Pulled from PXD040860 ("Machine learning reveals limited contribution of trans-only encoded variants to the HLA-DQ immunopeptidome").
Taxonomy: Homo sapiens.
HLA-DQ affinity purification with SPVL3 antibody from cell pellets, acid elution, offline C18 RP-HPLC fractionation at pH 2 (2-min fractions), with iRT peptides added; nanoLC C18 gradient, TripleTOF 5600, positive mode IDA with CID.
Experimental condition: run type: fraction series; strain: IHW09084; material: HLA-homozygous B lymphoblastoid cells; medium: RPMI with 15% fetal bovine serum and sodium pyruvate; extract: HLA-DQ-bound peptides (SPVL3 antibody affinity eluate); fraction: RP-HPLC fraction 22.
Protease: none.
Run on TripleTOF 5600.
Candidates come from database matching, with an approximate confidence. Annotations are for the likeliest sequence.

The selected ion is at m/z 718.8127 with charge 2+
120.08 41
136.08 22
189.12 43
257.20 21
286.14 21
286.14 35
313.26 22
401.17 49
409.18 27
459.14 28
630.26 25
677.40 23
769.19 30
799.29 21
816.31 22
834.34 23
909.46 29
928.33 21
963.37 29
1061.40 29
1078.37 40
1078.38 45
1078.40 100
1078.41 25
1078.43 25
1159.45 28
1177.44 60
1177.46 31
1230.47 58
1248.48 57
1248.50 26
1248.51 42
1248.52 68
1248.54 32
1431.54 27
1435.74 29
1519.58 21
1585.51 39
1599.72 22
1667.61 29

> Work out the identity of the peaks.
1078.40 -> b10, 1230.47 -> b12-H2O, 401.17 -> b4, 1248.51 -> b12, 1177.46 -> b11, 963.37 -> b9, 1159.45 -> b11-H2O, 834.34 -> b8, 816.31 -> b8-H2O, 286.14 -> b3

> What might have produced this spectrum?
1) GDIDNDGFEDVAIG | 99%

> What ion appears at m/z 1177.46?
mz=1177.46; ion=b11; description=the first 11 residues (GDIDNDGFEDV), charge 1+

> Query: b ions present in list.
b3, b4, b8, b9, b10, b11 and b12.